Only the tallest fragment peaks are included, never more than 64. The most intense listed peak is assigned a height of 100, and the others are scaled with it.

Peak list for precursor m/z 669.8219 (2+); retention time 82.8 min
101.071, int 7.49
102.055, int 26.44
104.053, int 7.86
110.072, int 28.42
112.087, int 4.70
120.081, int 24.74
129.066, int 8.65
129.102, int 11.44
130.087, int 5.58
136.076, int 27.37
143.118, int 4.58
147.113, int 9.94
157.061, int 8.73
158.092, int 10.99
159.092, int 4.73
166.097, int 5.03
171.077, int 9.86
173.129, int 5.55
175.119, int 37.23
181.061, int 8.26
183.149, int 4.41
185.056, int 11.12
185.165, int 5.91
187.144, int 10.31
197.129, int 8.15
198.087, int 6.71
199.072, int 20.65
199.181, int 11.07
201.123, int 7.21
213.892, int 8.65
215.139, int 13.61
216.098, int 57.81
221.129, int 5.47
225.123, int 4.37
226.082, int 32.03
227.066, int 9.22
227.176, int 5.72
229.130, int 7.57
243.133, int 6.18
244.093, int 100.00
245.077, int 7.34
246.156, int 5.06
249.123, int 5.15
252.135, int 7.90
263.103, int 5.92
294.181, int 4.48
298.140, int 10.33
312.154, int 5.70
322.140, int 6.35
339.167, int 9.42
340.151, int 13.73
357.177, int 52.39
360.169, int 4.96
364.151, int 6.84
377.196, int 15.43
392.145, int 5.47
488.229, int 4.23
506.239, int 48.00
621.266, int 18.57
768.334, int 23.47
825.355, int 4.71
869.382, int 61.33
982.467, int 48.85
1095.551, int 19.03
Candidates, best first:
* NELLTFDEMAR | 99%
Mods: none | Elemental formula: C57H91N15O20S | Calculated mass: 1337.6286 Da | Precursor mass error: +0.5 ppm | Share of listed intensity explained: 75% | Bonds covered: 9 of 10 | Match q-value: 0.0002 | Species: Staphylococcus aureus
Fragment annotation:
101.071, int 7.49 unassigned
102.055, int 26.44 imm. E
104.053, int 7.86 imm. M
110.072, int 28.42 unassigned
112.087, int 4.70 imm. R-NH3
120.081, int 24.74 imm. F
129.066, int 8.65 unassigned
129.102, int 11.44 unassigned
130.087, int 5.58 unassigned
136.076, int 27.37 unassigned
143.118, int 4.58 unassigned
147.113, int 9.94 unassigned
157.061, int 8.73 unassigned
158.092, int 10.99 y1-NH3
159.092, int 4.73 unassigned
166.097, int 5.03 unassigned
171.077, int 9.86 unassigned
173.129, int 5.55 unassigned
175.119, int 37.23 y1
181.061, int 8.26 unassigned
183.149, int 4.41 unassigned
185.056, int 11.12 unassigned
185.165, int 5.91 unassigned
187.144, int 10.31 internal LT-CO
197.129, int 8.15 internal LT-H2O
198.087, int 6.71 unassigned
199.072, int 20.65 unassigned
199.181, int 11.07 internal LL-CO
201.123, int 7.21 unassigned
213.892, int 8.65 unassigned
215.139, int 13.61 internal LT
216.098, int 57.81 a2
221.129, int 5.47 internal TF-CO
225.123, int 4.37 internal EL-H2O
226.082, int 32.03 b2-H2O
227.066, int 9.22 b2-NH3
227.176, int 5.72 internal LL
229.130, int 7.57 y2-NH3
243.133, int 6.18 internal EL
244.093, int 100.00 b2
245.077, int 7.34 internal DE
246.156, int 5.06 y2
249.123, int 5.15 internal TF
252.135, int 7.90 unassigned
263.103, int 5.92 internal FD
294.181, int 4.48 unassigned
298.140, int 10.33 unassigned
312.154, int 5.70 unassigned
322.140, int 6.35 unassigned
339.167, int 9.42 b3-H2O
340.151, int 13.73 b3-NH3
357.177, int 52.39 b3
360.169, int 4.96 y3-NH3
364.151, int 6.84 internal TFD
377.196, int 15.43 y3
392.145, int 5.47 internal FDE
488.229, int 4.23 y4-H2O
506.239, int 48.00 y4
621.266, int 18.57 y5
768.334, int 23.47 y6
825.355, int 4.71 unassigned
869.382, int 61.33 y7
982.467, int 48.85 y8
1095.551, int 19.03 y9

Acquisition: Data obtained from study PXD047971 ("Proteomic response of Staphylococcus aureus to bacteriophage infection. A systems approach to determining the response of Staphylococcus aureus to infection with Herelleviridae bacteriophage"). Sampled organism(s): Staphylococcus aureus. Sample conditions: strain: SA191REV (sequence type 239); material: cells; medium: LB. Protease for the digest: trypsin. The data come from Q Exactive HF.